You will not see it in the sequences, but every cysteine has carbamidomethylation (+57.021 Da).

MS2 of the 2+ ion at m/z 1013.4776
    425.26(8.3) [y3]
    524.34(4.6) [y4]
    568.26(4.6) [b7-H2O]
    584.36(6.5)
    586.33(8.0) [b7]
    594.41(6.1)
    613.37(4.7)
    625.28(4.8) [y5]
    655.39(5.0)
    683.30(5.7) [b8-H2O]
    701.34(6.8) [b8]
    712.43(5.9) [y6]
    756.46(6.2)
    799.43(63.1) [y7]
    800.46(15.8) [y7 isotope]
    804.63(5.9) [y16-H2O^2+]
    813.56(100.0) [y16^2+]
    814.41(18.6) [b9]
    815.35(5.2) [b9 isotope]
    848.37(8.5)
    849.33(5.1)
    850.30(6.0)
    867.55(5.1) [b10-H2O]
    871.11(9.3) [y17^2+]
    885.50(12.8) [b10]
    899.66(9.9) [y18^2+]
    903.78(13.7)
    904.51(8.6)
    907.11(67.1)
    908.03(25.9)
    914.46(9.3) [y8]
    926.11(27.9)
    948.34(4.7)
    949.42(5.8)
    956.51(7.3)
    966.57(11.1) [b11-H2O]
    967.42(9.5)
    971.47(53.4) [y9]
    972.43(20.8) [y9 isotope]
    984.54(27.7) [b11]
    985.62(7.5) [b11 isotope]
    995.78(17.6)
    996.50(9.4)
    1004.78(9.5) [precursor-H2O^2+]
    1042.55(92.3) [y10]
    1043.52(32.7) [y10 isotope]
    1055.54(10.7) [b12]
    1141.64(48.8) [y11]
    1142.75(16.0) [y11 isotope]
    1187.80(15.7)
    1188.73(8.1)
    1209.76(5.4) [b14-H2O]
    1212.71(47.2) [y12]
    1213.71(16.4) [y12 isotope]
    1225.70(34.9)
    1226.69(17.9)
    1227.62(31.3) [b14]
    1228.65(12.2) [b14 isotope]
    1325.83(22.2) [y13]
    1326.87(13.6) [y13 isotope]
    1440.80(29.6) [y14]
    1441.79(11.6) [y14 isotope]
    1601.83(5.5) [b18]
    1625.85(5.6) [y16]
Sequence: GGNGN(deam)GKDLAVAGDSSTVSYR - 0.95
Modifications: deamidation on N5
Theoretical neutral mass: 2024.9399 Da
Share of listed intensity explained: 72%
Bond coverage: 15 of 20
Species: Chlamydomonas reinhardtii
Precursor neutral mass: 2024.941 Da

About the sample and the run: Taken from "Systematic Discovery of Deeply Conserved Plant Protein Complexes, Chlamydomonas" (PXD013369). Origin (species): Chlamydomonas reinhardtii. Sample conditions: run type: fraction series; strain: UTEX 2337 (cell wall-less); material: whole cells; extract: nuclear extract (CelLytic PN kit); method: size exclusion fractionation (BioSep-SEC-s4000), Orbitrap Fusion; fraction: 27. Enzyme used for proteolysis: trypsin. Fragment tolerance: 0.5 m/z.